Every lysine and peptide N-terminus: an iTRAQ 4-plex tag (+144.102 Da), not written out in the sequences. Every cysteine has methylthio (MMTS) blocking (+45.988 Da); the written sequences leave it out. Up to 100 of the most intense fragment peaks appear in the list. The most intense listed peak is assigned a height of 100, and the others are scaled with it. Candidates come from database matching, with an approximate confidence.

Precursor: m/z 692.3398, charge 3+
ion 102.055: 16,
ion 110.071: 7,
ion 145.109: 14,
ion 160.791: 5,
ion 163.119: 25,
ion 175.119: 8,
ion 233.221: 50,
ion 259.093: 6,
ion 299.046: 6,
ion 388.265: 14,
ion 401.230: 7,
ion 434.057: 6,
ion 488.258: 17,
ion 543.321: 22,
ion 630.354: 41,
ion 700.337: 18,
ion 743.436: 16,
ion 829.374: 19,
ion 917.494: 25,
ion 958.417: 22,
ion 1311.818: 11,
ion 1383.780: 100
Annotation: y1 +R 175.119 | y5 543.321 | y6 +S 630.354 | y7 +L 743.436 | y9 +SS 917.494 | b2 +QQ 401.230 | b3 +S 488.258 | b5 +PD 700.337 | b6 +E 829.374 | b7 +E 958.417 | internal EE 259.093 | imm. E 102.055 | tag ion 145.109
Matches:
#1 QQSPDEEEASSLSPTVAR | 99%
Modified residues: only the fixed ones; Formula: C82[13C]3H139N24[15N]O35; Calculated mass: 2073.9936 Da; Error: +1.9 ppm; Cleavages seen: 10 of 17; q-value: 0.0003; From protein: Uncharacterized protein (A0A3B6LHM2); Protein's organism: Triticum aestivum; Precursor neutral mass: 2073.998 Da; Stretches of unproven order: Q1-Q2, P4-D5, E8-A9, P14-A17

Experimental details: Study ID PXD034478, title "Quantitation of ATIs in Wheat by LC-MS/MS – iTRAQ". Organisms in this study: Triticum aestivum and Triticum turgidum subsp. durum. Experimental condition: material: wholemeal flour (grain); extract: total extractable protein (50% 1-propanol, Tris-HCl, DTT), tryptic peptides; itraq mix: control cultivar (114, 116) and ATI-silenced line (115, 117). The digest was prepared with trypsin. The peptides were measured on Q Exactive HF.